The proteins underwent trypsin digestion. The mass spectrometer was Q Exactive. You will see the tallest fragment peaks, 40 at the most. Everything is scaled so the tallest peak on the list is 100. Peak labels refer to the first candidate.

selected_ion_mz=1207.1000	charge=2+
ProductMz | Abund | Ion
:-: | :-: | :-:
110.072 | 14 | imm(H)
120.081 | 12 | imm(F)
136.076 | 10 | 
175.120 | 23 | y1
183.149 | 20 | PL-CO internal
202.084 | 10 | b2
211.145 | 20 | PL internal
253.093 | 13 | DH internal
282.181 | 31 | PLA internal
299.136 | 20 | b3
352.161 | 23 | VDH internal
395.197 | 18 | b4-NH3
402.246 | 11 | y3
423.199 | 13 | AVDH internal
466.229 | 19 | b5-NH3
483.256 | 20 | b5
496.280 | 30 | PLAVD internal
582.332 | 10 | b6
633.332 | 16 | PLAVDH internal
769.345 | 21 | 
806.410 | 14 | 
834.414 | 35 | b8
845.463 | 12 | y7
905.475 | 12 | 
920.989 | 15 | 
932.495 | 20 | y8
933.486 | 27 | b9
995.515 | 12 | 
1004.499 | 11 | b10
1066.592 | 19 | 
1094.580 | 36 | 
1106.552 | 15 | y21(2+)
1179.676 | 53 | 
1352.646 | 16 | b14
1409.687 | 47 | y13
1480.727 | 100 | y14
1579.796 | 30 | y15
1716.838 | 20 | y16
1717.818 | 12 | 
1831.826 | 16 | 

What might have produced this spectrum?
NSPLAVDHVAGGSFESAMQLLNR, confident, 99%

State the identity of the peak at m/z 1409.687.
The peak at m/z 1409.687 is the ion y13, which here means the last 13 residues (GGSFESAMQLLNR), charge 1+.

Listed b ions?
b2, b3, b5, b6, b8, b9, b10 and b14.

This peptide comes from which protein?
Coatomer subunit alpha (NCU10066, Q7S028), residues 920 to 942.

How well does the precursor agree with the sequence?
-0.1 ppm, based on a calculated m/z of 1207.1001.